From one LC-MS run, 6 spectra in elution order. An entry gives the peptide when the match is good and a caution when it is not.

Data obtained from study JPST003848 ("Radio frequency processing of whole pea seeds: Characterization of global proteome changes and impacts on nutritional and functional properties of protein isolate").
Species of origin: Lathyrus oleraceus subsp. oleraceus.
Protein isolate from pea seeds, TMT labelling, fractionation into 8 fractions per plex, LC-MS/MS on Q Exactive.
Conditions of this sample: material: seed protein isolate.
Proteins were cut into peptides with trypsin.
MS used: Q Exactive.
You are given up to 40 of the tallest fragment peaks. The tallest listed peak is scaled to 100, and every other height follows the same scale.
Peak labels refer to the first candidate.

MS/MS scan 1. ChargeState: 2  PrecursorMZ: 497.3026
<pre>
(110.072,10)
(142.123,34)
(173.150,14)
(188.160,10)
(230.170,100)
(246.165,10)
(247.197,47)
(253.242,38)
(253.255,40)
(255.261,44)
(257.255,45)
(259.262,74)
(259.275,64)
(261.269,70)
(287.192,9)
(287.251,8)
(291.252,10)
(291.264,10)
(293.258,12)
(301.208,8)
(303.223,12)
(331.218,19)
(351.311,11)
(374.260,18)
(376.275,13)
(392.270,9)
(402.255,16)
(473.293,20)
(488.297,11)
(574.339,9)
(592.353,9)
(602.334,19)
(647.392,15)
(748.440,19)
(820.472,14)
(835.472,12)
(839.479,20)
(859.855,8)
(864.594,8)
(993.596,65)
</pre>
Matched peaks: none made
Plausible peptides: no confident match

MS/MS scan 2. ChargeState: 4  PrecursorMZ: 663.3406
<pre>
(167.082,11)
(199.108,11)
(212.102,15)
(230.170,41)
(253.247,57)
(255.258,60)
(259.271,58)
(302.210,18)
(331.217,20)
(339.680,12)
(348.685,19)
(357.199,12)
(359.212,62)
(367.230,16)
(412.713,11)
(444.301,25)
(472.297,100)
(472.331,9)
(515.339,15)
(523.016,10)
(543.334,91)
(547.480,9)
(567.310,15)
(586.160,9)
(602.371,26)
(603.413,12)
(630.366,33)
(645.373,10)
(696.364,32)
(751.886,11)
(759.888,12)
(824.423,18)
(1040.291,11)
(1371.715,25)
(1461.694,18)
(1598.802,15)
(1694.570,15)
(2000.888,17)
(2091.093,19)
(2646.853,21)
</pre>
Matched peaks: {"603.413": "y3+ +AK[TMT6plex]R", "302.210": "y3++", "567.310": "y8++", "759.888": "y11++ +EQQ", "367.230": "b1+ +[TMT6plex]-H", "696.364": "b5+", "348.685": "b5++", "824.423": "b6+ +Q", "412.713": "b6++", "1371.715": "y10-H2O+", "1598.802": "y12-NH3+", "339.680": "b5-H2O++", "230.170": "cleaved tag"}
Plausible peptides: {"[TMT6plex]-HGTGNQPNPEQQSAQEDAK[TMT6plex]R": "90%"}
Modified residues: a TMT 6/10/11-plex tag on the N-terminus and a TMT 6/10/11-plex tag on K19; Theoretical neutral mass: 2649.3261 Da; Bonds covered: 6 of 19

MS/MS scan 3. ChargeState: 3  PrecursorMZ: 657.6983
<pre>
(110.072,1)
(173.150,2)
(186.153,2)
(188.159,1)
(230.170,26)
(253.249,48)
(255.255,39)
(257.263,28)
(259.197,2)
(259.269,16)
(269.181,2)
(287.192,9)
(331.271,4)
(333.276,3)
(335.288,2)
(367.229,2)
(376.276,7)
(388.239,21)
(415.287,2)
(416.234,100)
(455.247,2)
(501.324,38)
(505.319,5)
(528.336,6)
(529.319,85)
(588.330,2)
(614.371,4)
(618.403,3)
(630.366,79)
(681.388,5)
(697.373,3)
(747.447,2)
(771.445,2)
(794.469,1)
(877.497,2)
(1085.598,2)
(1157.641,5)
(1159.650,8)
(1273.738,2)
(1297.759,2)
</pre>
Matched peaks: {"376.276": "y1+ +K[TMT6plex]", "505.319": "y2+ +E", "618.403": "y3+ +L", "747.447": "y4+ +E", "367.229": "b1+ +[TMT6plex]-H", "681.388": "b5+", "794.469": "b6+ +L", "110.072": "Imm-H", "230.170": "cleaved tag"}
Plausible peptides: {"[TMT6plex]-HVSAGLTEAEELEK[TMT6plex]": "90%"}
Modified residues: a TMT 6/10/11-plex tag on the N-terminus and a TMT 6/10/11-plex tag on K14; Theoretical neutral mass: 1970.0726 Da; Bonds covered: 7 of 13

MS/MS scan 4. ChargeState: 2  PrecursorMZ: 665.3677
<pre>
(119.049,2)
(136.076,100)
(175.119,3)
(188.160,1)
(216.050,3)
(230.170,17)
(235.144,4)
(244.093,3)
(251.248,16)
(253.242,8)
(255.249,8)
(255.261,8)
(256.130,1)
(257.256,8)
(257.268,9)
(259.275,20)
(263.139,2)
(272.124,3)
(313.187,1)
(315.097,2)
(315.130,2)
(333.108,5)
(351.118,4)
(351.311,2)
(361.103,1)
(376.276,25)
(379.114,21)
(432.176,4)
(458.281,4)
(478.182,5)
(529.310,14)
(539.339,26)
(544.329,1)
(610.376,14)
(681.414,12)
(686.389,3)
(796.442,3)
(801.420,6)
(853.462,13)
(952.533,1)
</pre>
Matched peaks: {"175.119": "y1+ +R", "529.310": "y5+", "458.281": "b2+ +[TMT6plex]-LD", "686.389": "b4+ +LD", "801.420": "b5+ +D", "230.170": "cleaved tag"}
Plausible peptides: {"[TMT6plex]-LDLDDPSAVR": "55%"}

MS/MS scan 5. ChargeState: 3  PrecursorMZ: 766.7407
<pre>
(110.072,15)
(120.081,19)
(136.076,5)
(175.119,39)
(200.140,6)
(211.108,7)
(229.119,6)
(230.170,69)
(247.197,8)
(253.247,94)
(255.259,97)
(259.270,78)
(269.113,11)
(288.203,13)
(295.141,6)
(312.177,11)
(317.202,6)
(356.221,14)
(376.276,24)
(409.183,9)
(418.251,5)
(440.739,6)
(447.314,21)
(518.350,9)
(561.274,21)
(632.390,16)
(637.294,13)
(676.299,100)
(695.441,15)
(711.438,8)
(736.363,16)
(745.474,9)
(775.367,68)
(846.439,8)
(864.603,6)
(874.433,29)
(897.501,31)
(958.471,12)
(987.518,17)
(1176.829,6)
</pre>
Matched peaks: none made
Plausible peptides: unknown

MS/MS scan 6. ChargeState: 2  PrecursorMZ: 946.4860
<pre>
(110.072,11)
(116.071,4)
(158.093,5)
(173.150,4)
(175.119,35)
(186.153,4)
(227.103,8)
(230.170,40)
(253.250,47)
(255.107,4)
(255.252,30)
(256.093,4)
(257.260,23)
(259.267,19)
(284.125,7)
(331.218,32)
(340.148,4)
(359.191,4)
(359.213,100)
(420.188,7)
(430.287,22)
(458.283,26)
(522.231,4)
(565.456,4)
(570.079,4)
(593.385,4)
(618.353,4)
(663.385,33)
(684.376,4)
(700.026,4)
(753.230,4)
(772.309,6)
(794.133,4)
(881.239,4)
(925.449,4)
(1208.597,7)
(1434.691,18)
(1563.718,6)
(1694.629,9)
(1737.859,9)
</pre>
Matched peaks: {"175.119": "y1+ +R", "663.385": "y5+", "1208.597": "y11+", "1434.691": "y13+ +PE", "359.213": "b1+ +[TMT6plex]-E", "458.283": "b2+ +V", "684.376": "b4+ +PE", "158.093": "y1-NH3+", "420.188": "y3-NH3+", "331.218": "a1+", "430.287": "a2+", "227.103": "internal PE", "284.125": "internal PEG", "230.170": "cleaved tag"}
Plausible peptides: {"[TMT6plex]-EVPEGSQSADLLFDR": "80%"}